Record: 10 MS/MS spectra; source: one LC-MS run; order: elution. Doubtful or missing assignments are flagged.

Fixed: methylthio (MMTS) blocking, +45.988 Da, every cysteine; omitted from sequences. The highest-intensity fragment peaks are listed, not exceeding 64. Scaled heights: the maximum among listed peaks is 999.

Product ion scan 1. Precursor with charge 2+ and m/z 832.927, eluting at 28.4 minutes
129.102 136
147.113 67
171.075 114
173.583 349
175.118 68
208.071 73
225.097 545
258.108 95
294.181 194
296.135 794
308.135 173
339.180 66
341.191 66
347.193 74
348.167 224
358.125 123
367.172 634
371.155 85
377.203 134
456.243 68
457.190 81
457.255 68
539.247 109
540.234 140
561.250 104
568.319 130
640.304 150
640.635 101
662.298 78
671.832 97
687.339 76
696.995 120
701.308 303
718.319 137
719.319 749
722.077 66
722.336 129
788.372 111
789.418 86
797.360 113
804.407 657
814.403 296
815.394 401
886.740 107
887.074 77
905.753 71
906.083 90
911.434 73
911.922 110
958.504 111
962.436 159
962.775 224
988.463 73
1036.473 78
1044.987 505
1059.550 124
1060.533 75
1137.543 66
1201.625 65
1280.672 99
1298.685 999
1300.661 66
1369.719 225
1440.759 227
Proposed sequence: SHAAPAATSGFVGAVGHK (0.99)
Theoretical neutral mass: 1663.8431 Da; Explained intensity: 36%; Species: Mus musculus
Fragment annotation:
m/z 129.102: y1-H2O
m/z 147.113: y1
m/z 225.097: b2
m/z 296.135: b3
m/z 341.191: y3
m/z 367.172: b4
m/z 568.319: y6
m/z 789.418: y17^2
m/z 958.504: y10
m/z 1059.550: y11
m/z 1201.625: y13
m/z 1280.672: y14-H2O
m/z 1298.685: y14
m/z 1369.719: y15
m/z 1440.759: y16

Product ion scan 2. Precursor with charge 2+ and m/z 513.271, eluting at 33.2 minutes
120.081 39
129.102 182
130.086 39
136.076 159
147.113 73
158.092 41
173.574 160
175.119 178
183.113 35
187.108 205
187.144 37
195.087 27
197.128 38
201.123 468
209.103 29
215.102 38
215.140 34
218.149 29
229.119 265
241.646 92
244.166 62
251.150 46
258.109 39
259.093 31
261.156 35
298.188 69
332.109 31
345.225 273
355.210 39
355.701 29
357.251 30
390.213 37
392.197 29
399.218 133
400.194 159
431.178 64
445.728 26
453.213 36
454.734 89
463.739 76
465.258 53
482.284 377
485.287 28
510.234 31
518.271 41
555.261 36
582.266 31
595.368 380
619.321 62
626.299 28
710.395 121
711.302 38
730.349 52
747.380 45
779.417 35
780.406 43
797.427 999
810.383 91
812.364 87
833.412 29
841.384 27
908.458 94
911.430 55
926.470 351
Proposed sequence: VESDIHGLR (0.99)
Theoretical neutral mass: 1024.5302 Da; Explained intensity: 67%; Species: Mus musculus
Fragment annotation:
m/z 158.092: y1-NH3
m/z 175.119: y1
m/z 195.087: HG internal
m/z 201.123: a2
m/z 229.119: b2
m/z 241.646: y4^2
m/z 251.150: IH internal
m/z 298.188: y5^2
m/z 332.109: ESD internal
m/z 345.225: y3
m/z 355.701: y6^2
m/z 390.213: y7-H2O^2
m/z 399.218: y7^2
m/z 431.178: b4
m/z 453.213: SDIH internal
m/z 454.734: y8-H2O^2
m/z 463.739: y8^2
m/z 465.258: y4-NH3
m/z 482.284: y4
m/z 595.368: y5
m/z 710.395: y6
m/z 779.417: y7-H2O
m/z 780.406: y7-NH3
m/z 797.427: y7
m/z 833.412: b8-H2O
m/z 908.458: y8-H2O
m/z 926.470: y8

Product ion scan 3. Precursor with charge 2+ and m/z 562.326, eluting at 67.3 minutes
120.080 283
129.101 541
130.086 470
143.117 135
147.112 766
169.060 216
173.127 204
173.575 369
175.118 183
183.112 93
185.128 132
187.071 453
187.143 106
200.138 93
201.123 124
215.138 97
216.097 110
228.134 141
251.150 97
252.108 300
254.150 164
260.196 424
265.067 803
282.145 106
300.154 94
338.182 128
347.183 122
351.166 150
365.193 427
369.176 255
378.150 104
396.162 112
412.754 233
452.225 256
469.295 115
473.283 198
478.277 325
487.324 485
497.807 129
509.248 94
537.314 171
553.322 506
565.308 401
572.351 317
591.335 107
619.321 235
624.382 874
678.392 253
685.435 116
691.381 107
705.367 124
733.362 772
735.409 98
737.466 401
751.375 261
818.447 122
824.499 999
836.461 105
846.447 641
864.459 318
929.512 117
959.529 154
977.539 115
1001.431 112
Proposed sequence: EGLSLHNILK (0.99)
Theoretical neutral mass: 1122.6397 Da; Explained intensity: 69%; Species: Mus musculus
Fragment annotation:
m/z 129.101: y1-H2O
m/z 130.086: y1-NH3
m/z 147.112: y1
m/z 169.060: b2-H2O
m/z 173.127: LS-CO internal
m/z 183.112: LS-H2O internal
m/z 187.071: b2
m/z 200.138: NI-CO internal
m/z 201.123: LS internal
m/z 228.134: NI internal
m/z 251.150: LH internal
m/z 252.108: HN internal
m/z 260.196: y2
m/z 282.145: b3-H2O
m/z 300.154: b3
m/z 338.182: SLH internal
m/z 365.193: LHN internal
m/z 369.176: b4-H2O
m/z 412.754: y7^2
m/z 452.225: SLHN internal
m/z 469.295: y8^2
m/z 478.277: LHNI internal
m/z 487.324: y4
m/z 497.807: y9^2
m/z 553.322: precursor-H2O^2
m/z 619.321: b6-H2O
m/z 624.382: y5
m/z 733.362: b7-H2O
m/z 737.466: y6
m/z 751.375: b7
m/z 824.499: y7
m/z 836.461: a8
m/z 846.447: b8-H2O
m/z 864.459: b8
m/z 959.529: b9-H2O
m/z 977.539: b9

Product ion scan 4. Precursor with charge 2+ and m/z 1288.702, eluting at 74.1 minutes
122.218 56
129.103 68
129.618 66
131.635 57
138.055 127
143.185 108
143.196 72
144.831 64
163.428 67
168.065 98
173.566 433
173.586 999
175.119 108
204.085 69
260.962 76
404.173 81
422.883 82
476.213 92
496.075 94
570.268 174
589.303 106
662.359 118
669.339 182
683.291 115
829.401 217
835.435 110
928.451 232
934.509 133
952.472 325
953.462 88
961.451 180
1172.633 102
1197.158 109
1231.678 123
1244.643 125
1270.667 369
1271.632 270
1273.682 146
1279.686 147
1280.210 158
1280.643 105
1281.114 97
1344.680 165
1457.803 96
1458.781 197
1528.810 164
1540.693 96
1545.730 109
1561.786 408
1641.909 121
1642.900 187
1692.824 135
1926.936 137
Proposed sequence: LALSPDTHVLALATGTNIHLFNTR isolated at M+1 (0.90)
Theoretical neutral mass: 2574.3918 Da; Explained intensity: 19%; Species: Mus musculus
Fragment annotation:
m/z 175.119: y1
m/z 835.435: b8
m/z 934.509: b9
m/z 1172.633: y10
m/z 1231.678: y23^2
m/z 1273.682: y11
m/z 1279.686: precursor-NH3^2
m/z 1344.680: y12
m/z 1457.803: y13
m/z 1528.810: y14
m/z 1641.909: y15
m/z 1642.900: y15 iso1

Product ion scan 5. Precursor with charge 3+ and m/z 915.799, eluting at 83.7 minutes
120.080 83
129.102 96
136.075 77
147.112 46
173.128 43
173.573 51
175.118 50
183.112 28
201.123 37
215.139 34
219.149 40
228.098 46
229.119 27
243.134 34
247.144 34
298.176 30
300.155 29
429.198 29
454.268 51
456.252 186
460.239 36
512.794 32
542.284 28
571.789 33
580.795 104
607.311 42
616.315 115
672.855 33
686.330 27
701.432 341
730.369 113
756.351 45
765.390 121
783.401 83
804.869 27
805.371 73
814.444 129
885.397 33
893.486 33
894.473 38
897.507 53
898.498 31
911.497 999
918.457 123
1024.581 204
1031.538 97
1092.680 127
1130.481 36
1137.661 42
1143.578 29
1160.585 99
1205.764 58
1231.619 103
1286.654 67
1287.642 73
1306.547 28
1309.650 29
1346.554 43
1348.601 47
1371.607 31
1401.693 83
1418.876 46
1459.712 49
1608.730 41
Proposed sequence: KDGSASGTTLLEALDCILPPTRPTDK (0.99)
Theoretical neutral mass: 2744.3725 Da; Explained intensity: 63%; Species: Mus musculus
Fragment annotation:
m/z 129.102: y1-H2O
m/z 147.112: y1
m/z 201.123: LD-CO internal
m/z 215.139: TL internal
m/z 229.119: LD internal
m/z 243.134: LE internal
m/z 300.155: ALD internal
m/z 429.198: EALD internal
m/z 456.252: y8^2
m/z 460.239: y4
m/z 512.794: y9^2
m/z 571.789: b12-H2O^2
m/z 580.795: b12^2
m/z 607.311: b13-H2O^2
m/z 616.315: b13^2
m/z 672.855: b14^2
m/z 730.369: b15^2
m/z 804.869: b16^2
m/z 805.371: b9
m/z 814.444: y7
m/z 893.486: y8-H2O
m/z 894.473: y8-NH3
m/z 911.497: y8
m/z 918.457: b10
m/z 1024.581: y9
m/z 1031.538: b11
m/z 1137.661: y10
m/z 1143.578: b22^2
m/z 1160.585: b12
m/z 1231.619: b13
m/z 1286.654: y11
m/z 1401.693: y12
m/z 1608.730: b16

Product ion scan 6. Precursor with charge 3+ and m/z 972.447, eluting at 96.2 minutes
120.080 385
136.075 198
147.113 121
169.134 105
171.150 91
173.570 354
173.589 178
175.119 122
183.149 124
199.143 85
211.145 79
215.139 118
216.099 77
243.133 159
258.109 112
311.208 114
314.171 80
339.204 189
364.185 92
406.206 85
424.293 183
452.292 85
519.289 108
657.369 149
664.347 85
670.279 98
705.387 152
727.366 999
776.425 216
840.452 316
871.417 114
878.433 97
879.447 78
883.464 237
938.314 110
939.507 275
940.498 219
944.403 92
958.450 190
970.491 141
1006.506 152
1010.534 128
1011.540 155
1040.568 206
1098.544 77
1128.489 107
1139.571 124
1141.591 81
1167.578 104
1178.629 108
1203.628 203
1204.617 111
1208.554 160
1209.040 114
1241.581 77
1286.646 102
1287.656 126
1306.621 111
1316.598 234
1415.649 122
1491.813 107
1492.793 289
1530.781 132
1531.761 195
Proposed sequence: NPTGDGQSLEELSSCFYTVIPHNFGR isolated at M+1 (0.90)
Theoretical neutral mass: 2913.3062 Da; Explained intensity: 33%; Species: Mus musculus
Fragment annotation:
m/z 120.080: immonium F
m/z 136.075: immonium Y
m/z 175.119: y1
m/z 364.185: y6^2
m/z 670.279: b7
m/z 727.366: y6
m/z 840.452: y7
m/z 939.507: y8
m/z 958.450: y16^2
m/z 1040.568: y9
m/z 1128.489: b11
m/z 1203.628: y10
m/z 1241.581: b12
m/z 1415.649: b14

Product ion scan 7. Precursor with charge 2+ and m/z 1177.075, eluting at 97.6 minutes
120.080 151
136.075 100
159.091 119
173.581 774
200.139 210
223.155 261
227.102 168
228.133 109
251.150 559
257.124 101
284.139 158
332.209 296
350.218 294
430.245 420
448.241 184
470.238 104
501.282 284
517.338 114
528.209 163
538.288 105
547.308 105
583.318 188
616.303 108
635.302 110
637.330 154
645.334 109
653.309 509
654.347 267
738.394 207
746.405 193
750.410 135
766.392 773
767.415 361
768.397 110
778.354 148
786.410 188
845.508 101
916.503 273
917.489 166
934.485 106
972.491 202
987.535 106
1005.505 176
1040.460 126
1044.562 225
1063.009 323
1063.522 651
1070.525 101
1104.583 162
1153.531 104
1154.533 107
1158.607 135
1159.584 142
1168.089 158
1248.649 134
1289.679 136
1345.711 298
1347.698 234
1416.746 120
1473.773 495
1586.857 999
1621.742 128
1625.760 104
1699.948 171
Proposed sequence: NIPEWDHLDFIWGLDAPWK isolated at M+1 (0.80)
Fragment annotation:
m/z 120.080: immonium F
m/z 159.091: immonium W
m/z 200.139: a2
m/z 228.133: b2
m/z 430.245: y3
m/z 501.282: y4
m/z 616.303: y5
m/z 768.397: y7-H2O
m/z 786.410: y7
m/z 972.491: y8
m/z 1063.009: y17^2

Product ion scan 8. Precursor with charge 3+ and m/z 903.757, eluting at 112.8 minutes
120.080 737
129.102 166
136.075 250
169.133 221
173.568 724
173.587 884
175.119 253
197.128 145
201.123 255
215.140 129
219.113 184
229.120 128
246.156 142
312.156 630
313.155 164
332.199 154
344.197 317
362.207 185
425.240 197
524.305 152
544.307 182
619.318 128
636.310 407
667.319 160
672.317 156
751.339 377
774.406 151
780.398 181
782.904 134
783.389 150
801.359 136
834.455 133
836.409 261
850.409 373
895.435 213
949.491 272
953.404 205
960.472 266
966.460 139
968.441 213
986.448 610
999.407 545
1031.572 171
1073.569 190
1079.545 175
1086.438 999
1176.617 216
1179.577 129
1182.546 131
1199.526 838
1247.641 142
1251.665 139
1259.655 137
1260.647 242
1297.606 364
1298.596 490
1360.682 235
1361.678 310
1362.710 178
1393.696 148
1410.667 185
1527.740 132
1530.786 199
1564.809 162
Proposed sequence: ISN(deam)GGLEEGQPVDLVLSCVDNFEAR isolated at M+1 (0.90)
Theoretical neutral mass: 2707.2469 Da; Explained intensity: 50%; Species: Mus musculus
Fragment annotation:
m/z 120.080: immonium F
m/z 169.133: PV-CO internal
m/z 175.119: y1
m/z 197.128: PV internal
m/z 201.123: b2
m/z 229.120: DL internal
m/z 246.156: y2
m/z 312.156: PVD internal
m/z 425.240: PVDL internal
m/z 524.305: PVDLV internal
m/z 636.310: y5
m/z 672.317: b7
m/z 751.339: y6
m/z 801.359: b8
m/z 850.409: y7
m/z 968.441: b10-H2O
m/z 986.448: b10
m/z 999.407: y8
m/z 1086.438: y9
m/z 1182.546: b12
m/z 1199.526: y10
m/z 1297.606: b13
m/z 1298.596: y11
m/z 1410.667: b14

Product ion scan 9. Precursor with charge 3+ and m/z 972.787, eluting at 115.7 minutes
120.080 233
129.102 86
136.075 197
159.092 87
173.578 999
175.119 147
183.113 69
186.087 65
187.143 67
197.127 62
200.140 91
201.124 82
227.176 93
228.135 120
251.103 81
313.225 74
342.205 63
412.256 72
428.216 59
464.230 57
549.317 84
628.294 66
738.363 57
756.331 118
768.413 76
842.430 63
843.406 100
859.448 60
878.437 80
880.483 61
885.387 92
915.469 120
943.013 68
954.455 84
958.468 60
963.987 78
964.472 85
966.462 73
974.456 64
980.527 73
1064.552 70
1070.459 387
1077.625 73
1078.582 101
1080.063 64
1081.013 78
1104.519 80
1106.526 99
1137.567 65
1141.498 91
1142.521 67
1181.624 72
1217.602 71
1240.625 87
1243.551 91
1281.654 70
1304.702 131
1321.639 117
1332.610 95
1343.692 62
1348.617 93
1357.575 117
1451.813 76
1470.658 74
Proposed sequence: QVVIDGETCLLDILDTAGQEEYSAMR isolated at M+1 (0.99)
Theoretical neutral mass: 2914.3398 Da; Explained intensity: 30%
Fragment annotation:
m/z 136.075: immonium Y
m/z 175.119: y1
m/z 200.140: a2
m/z 228.135: b2
m/z 342.205: LLD internal
m/z 464.230: y4
m/z 756.331: y6
m/z 842.430: b8
m/z 885.387: y7
m/z 954.455: y17-NH3^2
m/z 966.462: precursor-H2O^3
m/z 1070.459: y9
m/z 1104.519: b10
m/z 1141.498: y10
m/z 1217.602: b11
m/z 1332.610: b12
m/z 1357.575: y12
m/z 1470.658: y13

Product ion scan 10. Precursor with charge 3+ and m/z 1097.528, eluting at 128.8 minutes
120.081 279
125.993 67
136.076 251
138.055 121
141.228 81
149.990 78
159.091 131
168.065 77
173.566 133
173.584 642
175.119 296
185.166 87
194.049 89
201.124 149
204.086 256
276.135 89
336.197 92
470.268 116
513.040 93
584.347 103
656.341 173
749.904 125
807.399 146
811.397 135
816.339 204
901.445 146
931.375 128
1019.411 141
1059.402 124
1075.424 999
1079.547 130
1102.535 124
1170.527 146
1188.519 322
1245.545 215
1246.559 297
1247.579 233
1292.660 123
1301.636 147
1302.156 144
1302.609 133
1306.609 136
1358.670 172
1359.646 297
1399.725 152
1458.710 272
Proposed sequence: VLQELGLNQEQFVDLCILLGSDYCESIR isolated at M+1 (0.90)
Theoretical neutral mass: 3288.5539 Da; Explained intensity: 33%; Species: Mus musculus
Fragment annotation:
m/z 120.081: immonium F
m/z 136.076: immonium Y
m/z 175.119: y1
m/z 185.166: a2
m/z 470.268: b4
m/z 816.339: y6
m/z 931.375: y7
m/z 1075.424: y9
m/z 1188.519: y10
m/z 1399.725: b12

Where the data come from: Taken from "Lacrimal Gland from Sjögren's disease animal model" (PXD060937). The sample was prepared from Mus musculus. The study compares the lacrimal gland proteome of a mouse model of Sjögren's disease and aqueous-deficient dry eye with wild-type control mice. Lacrimal glands from 38-week-old male NOD-derived NOR/LtJ mice and age- and sex-matched BALB/c controls were analysed by label-free quantitative proteomics. Experimental condition: material: lacrimal gland; strain: NOR/LtJ (NOD-derived); health: Sjögren's disease model (dry eye); time: 38 weeks of age; extract: urea lysate, S-Trap tryptic digest. Peptides were produced with trypsin as the protease. Measured on Orbitrap Fusion ETD (HCD).